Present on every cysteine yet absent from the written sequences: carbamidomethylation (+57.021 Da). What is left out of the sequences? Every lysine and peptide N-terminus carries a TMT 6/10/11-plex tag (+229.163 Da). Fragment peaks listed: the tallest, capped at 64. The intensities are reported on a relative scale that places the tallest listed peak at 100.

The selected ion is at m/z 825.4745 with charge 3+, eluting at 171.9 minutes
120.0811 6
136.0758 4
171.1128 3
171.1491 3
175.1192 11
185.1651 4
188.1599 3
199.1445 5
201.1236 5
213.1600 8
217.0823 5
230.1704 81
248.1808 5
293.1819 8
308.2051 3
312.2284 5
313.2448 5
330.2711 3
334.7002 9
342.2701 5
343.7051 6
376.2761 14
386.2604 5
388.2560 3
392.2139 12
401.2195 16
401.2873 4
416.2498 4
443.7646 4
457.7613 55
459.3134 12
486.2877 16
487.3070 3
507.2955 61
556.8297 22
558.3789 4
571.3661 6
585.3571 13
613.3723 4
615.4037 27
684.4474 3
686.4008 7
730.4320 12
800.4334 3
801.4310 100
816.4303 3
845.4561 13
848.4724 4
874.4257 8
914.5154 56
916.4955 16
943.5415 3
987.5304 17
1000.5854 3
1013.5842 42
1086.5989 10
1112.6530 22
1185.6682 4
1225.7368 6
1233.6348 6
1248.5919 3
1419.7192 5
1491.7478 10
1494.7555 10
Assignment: GAQVTDIVVLVVAADDGVM(ox)K
Probability correct: 0.90
Mods: oxidation on M19
Elemental formula: C103[13C]8H190N24[15N]2O34S
Error: +6.0 ppm
Cleavages seen: 9 of 19
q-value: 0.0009
Source protein: Translation initiation factor IF-2, mitochondrial (MTIF2, P46199)
Residues: 248-267
Protein's organism: Homo sapiens
Order taken from the database: G1-Q3, V11-M19
Assigned peaks: 376.2761 [y1], 486.2877 [b3], 585.3571 [b4], 686.4008 [b5], 801.4310 [b6], 914.5154 [b7], 1013.5842 [b8], 1112.6530 [b9], 1225.7368 [b10], 459.3134 [y2-CH4SO], 558.3789 [y3-CH4SO], 615.4037 [y4-CH4SO], 730.4320 [y5-CH4SO], 845.4561 [y6-CH4SO], 916.4955 [y7-CH4SO], 987.5304 [y8-CH4SO], 1086.5989 [y9-CH4SO], 1185.6682 [y10-CH4SO], 312.2284 [int IVV], 230.1704 [whole tag]

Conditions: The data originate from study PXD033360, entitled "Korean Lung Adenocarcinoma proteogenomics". Organism of origin: Homo sapiens. Proteogenomic study of lung adenocarcinoma in never-smokers lacking EGFR and ALK alterations, integrating genome, transcriptome and TMT-based proteome and phosphoproteome of tumors and adjacent normal tissue. Tumors were classified into proliferation, immune, angiogenesis and metabolism subgroups with distinct outcomes. Each run is one high-pH fraction of a TMT 10-plex set mixing several patients' samples. Sample conditions: material: lung tissue; clinical group: never-smoker lung adenocarcinoma without EGFR or ALK alteration; extract: tryptic peptides, high-pH reversed-phase fraction, global proteome; fraction: 7. The protein sample was treated with trypsin for digestion. These are HCD spectra acquired on Q Exactive.